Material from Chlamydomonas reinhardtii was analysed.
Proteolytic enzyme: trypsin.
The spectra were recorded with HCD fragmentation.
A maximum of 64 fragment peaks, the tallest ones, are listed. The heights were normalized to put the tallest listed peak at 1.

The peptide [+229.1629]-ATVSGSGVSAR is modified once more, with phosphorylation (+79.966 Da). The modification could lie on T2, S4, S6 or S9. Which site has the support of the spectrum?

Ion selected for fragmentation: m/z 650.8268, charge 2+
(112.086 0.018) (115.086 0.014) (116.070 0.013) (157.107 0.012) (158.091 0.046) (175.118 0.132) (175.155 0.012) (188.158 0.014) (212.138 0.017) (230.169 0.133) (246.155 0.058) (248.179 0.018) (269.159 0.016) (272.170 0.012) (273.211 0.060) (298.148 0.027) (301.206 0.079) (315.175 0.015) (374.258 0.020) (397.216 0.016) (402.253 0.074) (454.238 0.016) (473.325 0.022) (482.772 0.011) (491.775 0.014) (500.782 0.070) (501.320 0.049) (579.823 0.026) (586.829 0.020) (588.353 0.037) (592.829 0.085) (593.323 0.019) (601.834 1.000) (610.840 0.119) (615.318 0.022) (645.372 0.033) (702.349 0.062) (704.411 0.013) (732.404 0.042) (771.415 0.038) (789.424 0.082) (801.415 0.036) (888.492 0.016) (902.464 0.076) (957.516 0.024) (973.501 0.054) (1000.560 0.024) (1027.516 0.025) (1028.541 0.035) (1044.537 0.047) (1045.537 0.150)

The modification must be on S9, not on S6, to fit b6+ at 732.404, b7+ at 789.424 and b8+ at 888.492. Supporting ion data: b4+ at 588.353, b6+ at 732.404 and b7+ at 789.424. Fit: S9, not S4. The observation of b2+ at 402.253, b3+ at 501.320 and b7+ at 789.424 is consistent with S9 and inconsistent with T2. Assigned site S9: [+229.1629]-ATVSGSGVS[+79.9663]AR.

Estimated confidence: 0.99
Peak assignments:
Imm-R-NH3 112.086
y1-H2O+ 157.107
y1-NH3+ 158.091
y1+ 175.118
whole tag 230.169
y2+ 246.155
a1+ 273.211
b1+ 301.206
y3-H3PO4+ 315.175
a2+ 374.258
b2+ 402.253
a3+ 473.325
b3+ 501.320
b4+ 588.353
p-H3PO4++ 601.834
y7-H3PO4+ 615.318
b5+ 645.372
y8-H3PO4+ 702.349
a6+ 704.411
b6+ 732.404
b7-H2O+ 771.415
b7+ 789.424
y9-H3PO4+ 801.415
b8+ 888.492
y10-H3PO4+ 902.464
b9-H3PO4+ 957.516
b10-H3PO4+ 1028.541